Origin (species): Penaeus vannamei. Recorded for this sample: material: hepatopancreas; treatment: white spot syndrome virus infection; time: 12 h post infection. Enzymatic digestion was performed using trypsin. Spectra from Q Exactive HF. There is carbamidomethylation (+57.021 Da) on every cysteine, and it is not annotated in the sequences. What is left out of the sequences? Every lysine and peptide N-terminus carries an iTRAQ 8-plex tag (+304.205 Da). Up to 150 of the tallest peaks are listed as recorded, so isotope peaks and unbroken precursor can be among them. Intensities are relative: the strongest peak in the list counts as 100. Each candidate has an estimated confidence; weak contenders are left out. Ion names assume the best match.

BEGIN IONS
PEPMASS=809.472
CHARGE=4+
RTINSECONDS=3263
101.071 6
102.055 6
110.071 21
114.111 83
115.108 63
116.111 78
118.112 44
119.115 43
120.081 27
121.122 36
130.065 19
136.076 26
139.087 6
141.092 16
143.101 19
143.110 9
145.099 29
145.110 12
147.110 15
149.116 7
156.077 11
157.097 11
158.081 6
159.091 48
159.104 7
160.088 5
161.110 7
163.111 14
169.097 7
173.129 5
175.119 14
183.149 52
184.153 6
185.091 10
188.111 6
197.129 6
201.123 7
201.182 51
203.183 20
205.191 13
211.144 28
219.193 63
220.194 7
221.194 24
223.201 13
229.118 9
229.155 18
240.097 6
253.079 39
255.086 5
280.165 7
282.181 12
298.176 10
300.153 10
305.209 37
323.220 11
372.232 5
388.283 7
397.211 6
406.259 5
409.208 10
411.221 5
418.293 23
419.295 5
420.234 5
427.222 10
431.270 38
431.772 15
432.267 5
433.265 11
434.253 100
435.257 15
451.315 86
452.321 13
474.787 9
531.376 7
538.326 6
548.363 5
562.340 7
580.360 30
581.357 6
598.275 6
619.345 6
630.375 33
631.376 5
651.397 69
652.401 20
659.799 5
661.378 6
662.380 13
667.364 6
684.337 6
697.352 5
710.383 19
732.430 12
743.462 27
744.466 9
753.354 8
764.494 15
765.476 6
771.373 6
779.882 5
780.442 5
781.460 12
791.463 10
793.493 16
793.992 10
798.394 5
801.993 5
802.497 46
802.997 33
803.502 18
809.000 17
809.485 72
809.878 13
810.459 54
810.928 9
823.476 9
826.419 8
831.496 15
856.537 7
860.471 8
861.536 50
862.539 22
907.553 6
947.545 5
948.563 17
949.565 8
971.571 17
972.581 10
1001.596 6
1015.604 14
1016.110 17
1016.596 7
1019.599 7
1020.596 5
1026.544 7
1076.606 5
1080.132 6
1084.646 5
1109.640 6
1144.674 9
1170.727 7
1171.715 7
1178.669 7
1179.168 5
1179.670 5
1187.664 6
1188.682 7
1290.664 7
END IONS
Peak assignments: 434.253 = b1 | 451.315 = y1 | 114.111 = reporter ion | 116.111 = reporter ion | 651.397 = y3 | 115.108 = reporter ion | 861.536 = y5 | 159.091 = imm. W | 802.497 = b9++ | 118.112 = reporter ion | 119.115 = reporter ion | 431.270 = y5++ | 121.122 = reporter ion | 802.997 = b9++ isotope | 630.375 = b3 | 580.360 = y2 | 743.462 = b4 | 862.539 = y5 isotope | 652.401 = y3 isotope | 803.502 = b9++ 2nd isotope | 971.571 = b6 | 948.563 = y6 | 1016.110 = b13++ isotope | 793.493 = b9-H2O++ | 435.257 = b1 isotope | 431.772 = y5++ isotope | 764.494 = y4 | 1015.604 = b13++ | 452.321 = y1 isotope | 282.181 = int PIA | 298.176 = int PLS | 793.992 = b9-H2O++ isotope | 427.222 = int PLSE | 972.581 = b6 isotope | 744.466 = b4 isotope | 474.787 = y6++ | 949.565 = y6 isotope | 1178.669 = b16-H2O++ | 856.537 = b5 | 1019.599 = y7 | 280.165 = int PLS-H2O | 562.340 = y2-H2O | 538.326 = int PVIID | 684.337 = int PLSEWA | 907.553 = b11++ | 102.055 = imm. E | 1001.596 = y7-H2O | 1187.664 = b16++ | 406.259 = a1 | 1179.168 = b16-H2O++ isotope | 1084.646 = b7 | 631.376 = b3 isotope | 411.221 = int PIAE | 1179.670 = b16-H2O++ 2nd isotope | 1020.596 = y7 isotope
Call: EPVIIDISKPLSEWASPIAEK - almost certain, 99%
Explained intensity: 51% | Bond coverage: 16 of 20 | Measured neutral mass: 3233.859 Da | Order taken from the database: P2-V3, S8-K9, P10-L11, S12-E13